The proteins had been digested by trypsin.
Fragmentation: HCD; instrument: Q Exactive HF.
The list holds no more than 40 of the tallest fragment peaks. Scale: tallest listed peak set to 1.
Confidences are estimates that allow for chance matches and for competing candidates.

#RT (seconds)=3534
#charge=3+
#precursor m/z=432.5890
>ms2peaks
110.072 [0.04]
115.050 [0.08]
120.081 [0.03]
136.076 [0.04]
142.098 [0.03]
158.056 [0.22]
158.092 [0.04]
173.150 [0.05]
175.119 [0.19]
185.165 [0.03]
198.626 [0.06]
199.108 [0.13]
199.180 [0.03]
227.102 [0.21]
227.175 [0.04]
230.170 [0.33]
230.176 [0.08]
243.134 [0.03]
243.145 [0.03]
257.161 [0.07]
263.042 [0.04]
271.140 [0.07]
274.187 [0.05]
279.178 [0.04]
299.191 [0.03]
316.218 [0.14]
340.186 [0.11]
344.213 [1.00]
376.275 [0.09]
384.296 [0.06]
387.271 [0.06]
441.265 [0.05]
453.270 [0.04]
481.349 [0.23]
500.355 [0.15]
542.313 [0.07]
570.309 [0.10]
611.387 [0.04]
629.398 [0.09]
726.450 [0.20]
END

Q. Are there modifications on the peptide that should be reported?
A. Yes (a TMT 6/10/11-plex tag on the N-terminus).

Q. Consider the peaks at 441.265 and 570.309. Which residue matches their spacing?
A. A residue mass of 129.043, that of glutamate (E), matches the observed gap of 129.044.

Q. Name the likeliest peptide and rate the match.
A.
1) [+229.1629]-NPEPELLVR, 99%

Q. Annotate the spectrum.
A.
* 175.119 = y1
* 274.187 = y2
* 387.271 = y3
* 500.355 = y4
* 629.398 = y5
* 726.450 = y6
* 344.213 = b1
* 441.265 = b2
* 570.309 = b3
* 158.092 = y1-17
* 257.161 = y2-17
* 611.387 = y5-18
* 316.218 = a1
* 542.313 = a3
* 199.108 = int. PE-28
* 199.180 = int. LL-28
* 227.102 = int. PE
* 227.175 = int. LL
* 243.134 = int. EL
* 340.186 = int. PEL
* 453.270 = int. PELL
* 230.170 = whole tag